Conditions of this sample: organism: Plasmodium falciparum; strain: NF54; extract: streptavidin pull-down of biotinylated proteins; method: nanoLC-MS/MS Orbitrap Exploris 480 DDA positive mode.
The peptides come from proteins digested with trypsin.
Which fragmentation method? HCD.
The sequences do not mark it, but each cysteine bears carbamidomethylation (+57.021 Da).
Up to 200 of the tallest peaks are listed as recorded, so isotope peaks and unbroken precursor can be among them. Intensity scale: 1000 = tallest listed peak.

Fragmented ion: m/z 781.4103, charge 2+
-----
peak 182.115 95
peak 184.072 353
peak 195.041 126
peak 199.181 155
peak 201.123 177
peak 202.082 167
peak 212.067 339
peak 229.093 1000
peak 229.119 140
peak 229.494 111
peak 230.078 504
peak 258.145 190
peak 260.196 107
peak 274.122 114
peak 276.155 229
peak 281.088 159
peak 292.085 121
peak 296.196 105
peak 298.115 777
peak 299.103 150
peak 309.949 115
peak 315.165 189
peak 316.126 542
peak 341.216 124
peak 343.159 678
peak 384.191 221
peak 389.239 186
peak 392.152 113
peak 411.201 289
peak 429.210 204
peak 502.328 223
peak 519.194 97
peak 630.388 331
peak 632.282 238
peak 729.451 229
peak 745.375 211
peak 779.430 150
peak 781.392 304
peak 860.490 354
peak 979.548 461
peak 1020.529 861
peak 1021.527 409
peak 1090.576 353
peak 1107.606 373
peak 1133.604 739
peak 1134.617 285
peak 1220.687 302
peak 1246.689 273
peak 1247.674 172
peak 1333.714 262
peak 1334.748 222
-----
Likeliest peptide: NNSLLCMVQLIEK
Reliability: 99%
Modifications: only the fixed ones
Calculated mass: 1560.8004 Da
Precursor mass error: +3.6 ppm
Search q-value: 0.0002
Stretches of unproven order: E12-K13
Explained peaks: int NS-H2O = 184.072; int SL = 201.123; int NS = 202.082; b2-NH3 = 212.067; b2 = 229.093; y2-H2O = 258.145; int LC = 274.122; y2 = 276.155; b3-H2O = 298.115; b3-NH3 = 299.103; int NSL = 315.165; b3 = 316.126; int VQL = 341.216; y3 = 389.239; b4-H2O = 411.201; b4 = 429.210; y4 = 502.328; y5 = 630.388; y6 = 729.451; y7 = 860.490; y8 = 1020.529; y8+i = 1021.527; y9 = 1133.604; y9+i = 1134.617; y10 = 1246.689; y11 = 1333.714
Looks chimeric with: NDLLQSLFDEIKK/2 at m/z 781.93, with b2 = 230.078; b3 = 343.159; y6 = 779.430; y8 = 979.548; y9 = 1107.606; y10 = 1220.687